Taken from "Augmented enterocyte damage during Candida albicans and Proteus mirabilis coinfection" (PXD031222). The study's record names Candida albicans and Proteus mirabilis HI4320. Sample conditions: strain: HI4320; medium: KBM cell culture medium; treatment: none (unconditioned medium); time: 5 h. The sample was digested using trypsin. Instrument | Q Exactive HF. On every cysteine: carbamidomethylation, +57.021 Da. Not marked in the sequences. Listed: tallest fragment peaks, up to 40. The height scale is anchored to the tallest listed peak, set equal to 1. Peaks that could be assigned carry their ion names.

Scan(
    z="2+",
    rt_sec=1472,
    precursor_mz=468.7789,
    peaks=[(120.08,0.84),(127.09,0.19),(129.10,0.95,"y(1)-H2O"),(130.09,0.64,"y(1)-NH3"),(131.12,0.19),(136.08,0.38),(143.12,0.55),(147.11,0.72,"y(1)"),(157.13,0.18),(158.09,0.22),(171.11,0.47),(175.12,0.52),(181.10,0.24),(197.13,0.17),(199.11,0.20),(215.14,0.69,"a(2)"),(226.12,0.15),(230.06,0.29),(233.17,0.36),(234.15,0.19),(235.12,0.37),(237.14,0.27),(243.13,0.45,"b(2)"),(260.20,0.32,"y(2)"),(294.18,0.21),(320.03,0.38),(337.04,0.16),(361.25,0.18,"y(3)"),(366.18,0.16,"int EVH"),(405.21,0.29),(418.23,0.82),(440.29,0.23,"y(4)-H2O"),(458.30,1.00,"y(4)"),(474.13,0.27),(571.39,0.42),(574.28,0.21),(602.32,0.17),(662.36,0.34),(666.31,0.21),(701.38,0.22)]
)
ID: LEVHPTLK
Probability: 99%
Mods: none
Theoretical neutral mass: 935.5440 Da
Mass error: -0.8 ppm
Cleavages seen: 5 of 7
Protein match: Ribosomal RNA small subunit methyltransferase A (rsmA, B4F2I2)
Neutral mass: 935.543 Da
Stretches of unproven order: L1-E2, V3-H4